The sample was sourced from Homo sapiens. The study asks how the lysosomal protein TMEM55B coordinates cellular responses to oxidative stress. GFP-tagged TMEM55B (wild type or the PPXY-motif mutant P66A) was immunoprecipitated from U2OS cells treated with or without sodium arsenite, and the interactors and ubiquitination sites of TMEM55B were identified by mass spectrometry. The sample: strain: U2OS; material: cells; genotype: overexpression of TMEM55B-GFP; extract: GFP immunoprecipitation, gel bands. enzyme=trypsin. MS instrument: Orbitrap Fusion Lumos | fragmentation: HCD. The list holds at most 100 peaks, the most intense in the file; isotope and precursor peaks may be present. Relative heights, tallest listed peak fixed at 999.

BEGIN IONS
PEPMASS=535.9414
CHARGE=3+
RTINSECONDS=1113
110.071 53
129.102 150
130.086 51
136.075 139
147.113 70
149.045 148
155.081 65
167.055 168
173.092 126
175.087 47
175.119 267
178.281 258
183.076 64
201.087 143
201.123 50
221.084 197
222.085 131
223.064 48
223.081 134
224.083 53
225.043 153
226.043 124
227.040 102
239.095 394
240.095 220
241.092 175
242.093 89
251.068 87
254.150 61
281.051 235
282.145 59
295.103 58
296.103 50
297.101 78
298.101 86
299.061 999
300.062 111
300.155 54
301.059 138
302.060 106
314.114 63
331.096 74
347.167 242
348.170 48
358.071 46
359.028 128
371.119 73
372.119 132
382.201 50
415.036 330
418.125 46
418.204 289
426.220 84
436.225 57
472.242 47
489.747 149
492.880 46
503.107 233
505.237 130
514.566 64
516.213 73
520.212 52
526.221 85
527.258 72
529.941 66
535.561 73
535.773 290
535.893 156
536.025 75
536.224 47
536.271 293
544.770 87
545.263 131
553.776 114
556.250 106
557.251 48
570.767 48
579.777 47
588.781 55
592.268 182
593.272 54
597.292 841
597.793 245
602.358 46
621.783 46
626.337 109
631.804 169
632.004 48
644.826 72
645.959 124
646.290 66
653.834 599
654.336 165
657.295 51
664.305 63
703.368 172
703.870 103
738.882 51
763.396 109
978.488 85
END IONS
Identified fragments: [(175.119, "y1"), (426.220, "y4"), (626.337, "y6"), (763.396, "y7"), (382.201, "y7 2+"), (978.488, "y9"), (489.747, "y9 2+"), (553.776, "y10 2+"), (597.292, "y11 2+"), (653.834, "y12 2+"), (436.225, "y12 3+"), (703.368, "y13 2+"), (738.882, "y14 2+"), (201.087, "b2"), (300.155, "b3"), (544.770, "y10-H2O 2+"), (545.263, "y10-NH3 2+"), (588.781, "y11-NH3 2+"), (644.826, "y12-H2O 2+"), (183.076, "b2-H2O"), (282.145, "b3-H2O"), (173.092, "a2"), (529.941, "precursor-H2O 3+"), (110.071, "imm(H)"), (597.793, "y11 2+ M+1"), (654.336, "y12 2+ M+1"), (703.870, "y13 2+ M+1")]
Best match: EAVLSQSQHSLGGHR (confidence 99%)
Modifications: none; Molecular formula: C66H108N24O23; Precursor mass error: +0.3 ppm; Bond coverage: 10 of 14; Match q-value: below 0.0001; Organism: Homo sapiens; Order not fixed by the main ion series: S7-Q8, S10-L11, G12-H14